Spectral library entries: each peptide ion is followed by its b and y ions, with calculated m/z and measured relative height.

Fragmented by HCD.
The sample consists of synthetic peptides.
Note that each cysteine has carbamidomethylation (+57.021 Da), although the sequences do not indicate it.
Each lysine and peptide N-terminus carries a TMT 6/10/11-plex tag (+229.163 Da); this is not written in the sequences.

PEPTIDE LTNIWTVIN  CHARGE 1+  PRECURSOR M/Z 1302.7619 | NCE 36
- 246.145|3 y2+
- 343.254|26 b1+
- 444.302|24 b2+
- 558.345|100 b3+
- 671.429|63 b4+
- 857.508|33 b5+
- 958.556|33 b6+
- 1057.624|12 b7+

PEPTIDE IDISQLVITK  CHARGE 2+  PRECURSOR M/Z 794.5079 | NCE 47
- 343.254|23 b1+
- 376.276|21 y1+
- 458.281|100 b2+
- 477.323|21 y2+
- 571.365|14 b3+
- 590.407|10 y3+
- 658.397|14 b4+
- 689.476|4 y4+
- 786.456|21 b5+
- 802.560|2 y5+
- 899.540|9 b6+
- 998.608|2 b7+

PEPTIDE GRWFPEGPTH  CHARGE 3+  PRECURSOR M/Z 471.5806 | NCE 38
- 156.077|100 y1+
- 222.150|10 b2++
- 257.124|4 y2+
- 287.192|2 b1+
- 315.190|3 b3++
- 319.151|2 y6++
- 354.177|3 y3+
- 388.724|19 b4++
- 411.199|8 y4+
- 437.250|8 b5++
- 443.293|7 b2+
- 501.772|45 b6++
- 530.282|61 b7++
- 540.241|2 y5+
- 578.809|18 b8++
- 629.333|6 b9++
- 637.294|7 y6+
- 776.440|6 b4+
- 1002.536|7 b6+
- 1059.557|13 b7+

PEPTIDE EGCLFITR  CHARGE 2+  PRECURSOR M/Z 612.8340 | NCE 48
- 175.119|100 y1+
- 276.167|18 y2+
- 359.213|24 b1+
- 389.251|6 y3+
- 416.234|20 b2+
- 536.319|5 y4+
- 576.265|88 b3+
- 649.403|3 y5+
- 689.349|33 b4+
- 809.434|5 y6+
- 836.417|9 b5+
- 866.455|6 y7+

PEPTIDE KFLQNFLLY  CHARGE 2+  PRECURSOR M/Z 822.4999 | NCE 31
- 182.081|1 y1+
- 295.165|3 y2+
- 488.323|7 b4++
- 545.345|35 b5++
- 587.428|2 b1+
- 618.879|94 b6++
- 675.421|100 b7++
- 731.963|41 b8++
- 734.497|1 b2+
- 847.581|3 b3+
- 975.639|4 b4+
- 1089.682|6 b5+
- 1236.750|6 b6+
- 1349.835|4 b7+

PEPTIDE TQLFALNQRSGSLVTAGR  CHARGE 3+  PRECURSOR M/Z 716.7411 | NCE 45
- 175.119|68 y1+
- 232.140|13 y2+
- 303.178|16 y3+
- 331.218|37 b1+
- 404.225|25 y4+
- 459.276|92 b2+
- 502.286|3 y10++
- 503.294|19 y5+
- 566.315|5 y11++
- 572.361|100 b3+
- 616.378|10 y6+
- 623.337|3 y12++
- 651.380|4 b9++
- 679.879|3 y13++
- 694.896|2 b10++
- 703.410|9 y7+
- 715.397|8 y14++
- 719.429|77 b4+
- 723.407|5 b11++
- 760.431|26 y8+
- 766.923|25 b12++
- 788.931|5 y15++
- 790.466|68 b5+
- 823.465|13 b13++
- 845.473|4 y16++
- 847.463|48 y9+
- 872.999|3 b14++
- 903.550|17 b6+
- 909.503|6 y17++
- 923.523|1 b15++
- 987.552|9 b17++
- 1017.593|8 b7+
- 1145.652|6 b8+
- 1388.785|3 b10+

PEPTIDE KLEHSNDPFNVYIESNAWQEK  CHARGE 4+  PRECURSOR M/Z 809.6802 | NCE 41
- 376.276|23 y1+
- 415.281|2 b3++
- 428.243|15 b7+++
- 460.594|6 b8+++
- 483.810|6 b4++
- 505.318|26 y2+
- 509.617|3 b9+++
- 527.326|4 b5++
- 547.631|16 b10+++
- 580.654|9 b11+++
- 584.348|9 b6++
- 587.428|3 b1+
- 633.377|30 y3+
- 641.861|100 b7++
- 690.388|8 b8++
- 700.512|3 b2+
- 763.922|18 b9++
- 819.456|20 y4+
- 820.943|50 b10++
- 829.555|7 b3+
- 870.478|20 b11++
- 890.493|5 y5+
- 952.009|4 b12++
- 966.614|4 b4+
- 1004.536|3 y6+
- 1091.568|3 y7+
- 1167.689|2 b6+
- 1220.611|3 y8+
- 1282.716|14 b7+